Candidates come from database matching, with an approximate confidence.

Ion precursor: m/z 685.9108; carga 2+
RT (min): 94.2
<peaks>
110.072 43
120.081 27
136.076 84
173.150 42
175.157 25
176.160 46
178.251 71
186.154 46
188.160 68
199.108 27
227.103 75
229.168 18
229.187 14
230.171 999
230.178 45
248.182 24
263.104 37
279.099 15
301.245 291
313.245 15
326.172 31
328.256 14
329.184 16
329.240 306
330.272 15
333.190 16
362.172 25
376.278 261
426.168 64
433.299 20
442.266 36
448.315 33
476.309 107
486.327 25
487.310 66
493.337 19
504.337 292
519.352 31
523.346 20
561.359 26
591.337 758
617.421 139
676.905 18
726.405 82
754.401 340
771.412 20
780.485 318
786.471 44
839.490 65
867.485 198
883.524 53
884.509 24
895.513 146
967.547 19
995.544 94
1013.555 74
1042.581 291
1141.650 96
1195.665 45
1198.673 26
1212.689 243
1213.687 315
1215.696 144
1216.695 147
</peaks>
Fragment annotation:
  376.28 y1 +K(+229.16)
  504.34 y2 +Q
  617.42 y3 +I
  780.49 y4 +Y
  895.51 y5 +D
  1042.58 y6 +F
  329.24 b1 +(+229.16)-V
  476.31 b2 +F
  591.34 b3 +D
  754.40 b4 +Y
  867.49 b5 +I
  995.54 b6 +Q
  486.33 y2-H2O
  487.31 y2-NH3
  301.25 a1
  448.32 a2
  726.41 a4
  839.49 a5
  967.55 a6
  676.91 parent-H2O++
  263.10 int(FD)
  279.10 int(DY)
  426.17 int(FDY)
  120.08 imm. F
  136.08 imm. Y
  230.17 cleaved tag
Interpretation: (+229.16)-VFDYIQK(+229.16)
Confidence in the match: high
Mods: a TMT 6/10/11-plex tag on the N-terminus and a TMT 6/10/11-plex tag on K7; Error: +4.3 ppm; Bonds covered: 6 of 6; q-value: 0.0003; Taxon: Desulfitobacterium hafniense; Measured neutral mass: 1369.807 Da

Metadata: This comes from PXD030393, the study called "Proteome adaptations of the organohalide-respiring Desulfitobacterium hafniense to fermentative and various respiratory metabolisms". The sample analysed here came from Desulfitobacterium hafniense DCB-2. Experimental condition: strain: DCB-2; material: cells; extract: OFF-Gel peptide fraction; fraction: 05. Digest: trypsin. Recorded with HCD fragmentation (instrument: Orbitrap Fusion Lumos).